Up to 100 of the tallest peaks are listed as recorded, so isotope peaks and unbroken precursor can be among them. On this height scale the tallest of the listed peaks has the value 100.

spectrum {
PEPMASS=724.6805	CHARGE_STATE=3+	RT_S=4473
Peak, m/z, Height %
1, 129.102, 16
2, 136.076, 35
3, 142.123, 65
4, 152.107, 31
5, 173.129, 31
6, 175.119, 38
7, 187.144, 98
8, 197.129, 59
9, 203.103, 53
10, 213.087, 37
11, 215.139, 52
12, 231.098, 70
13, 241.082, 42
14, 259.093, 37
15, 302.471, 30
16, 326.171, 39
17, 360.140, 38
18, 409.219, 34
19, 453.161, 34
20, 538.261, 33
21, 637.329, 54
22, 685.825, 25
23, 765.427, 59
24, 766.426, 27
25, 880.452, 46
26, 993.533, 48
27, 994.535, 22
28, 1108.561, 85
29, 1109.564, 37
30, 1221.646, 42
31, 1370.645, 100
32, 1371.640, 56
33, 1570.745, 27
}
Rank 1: LTEEETVC[+45.9877]LDLDKVEAYR - 99%
Modifications: methylthio (MMTS) blocking on C8
Monoisotopic mass: 2171.0126 Da
Error: +3.2 ppm
Intensity explained: 86%
Precursor neutral mass: 2171.020 Da
Peak assignments: 136.076 Y immonium, 175.119 y1, 187.144 a2, 197.129 b2-H2O, 203.103 internal TE-CO, 213.087 internal TE-H2O, 215.139 b2, 231.098 internal TE, 241.082 internal EE-H2O, 259.093 internal EE, 326.171 b3-H2O, 360.140 internal TEE, 409.219 y3, 538.261 y4, 637.329 y5, 685.825 y11^2, 765.427 y6, 766.426 y6 iso1, 880.452 y7, 993.533 y8, 994.535 y8 iso1, 1108.561 y9, 1109.564 y9 iso1, 1221.646 y10, 1370.645 y11, 1371.640 y11 iso1, 1570.745 y13

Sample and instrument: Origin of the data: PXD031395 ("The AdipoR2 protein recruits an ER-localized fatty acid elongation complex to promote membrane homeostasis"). The study's record names Caenorhabditis elegans and Homo sapiens. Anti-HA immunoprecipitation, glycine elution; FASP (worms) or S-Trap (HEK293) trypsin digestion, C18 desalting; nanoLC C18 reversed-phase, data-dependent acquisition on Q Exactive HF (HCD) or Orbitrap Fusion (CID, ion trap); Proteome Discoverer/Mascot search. Experimental condition: material: whole worms; extract: anti-HA immunoprecipitate; method: Q Exactive HF, HCD. The proteins underwent trypsin digestion. Fragmentation: HCD.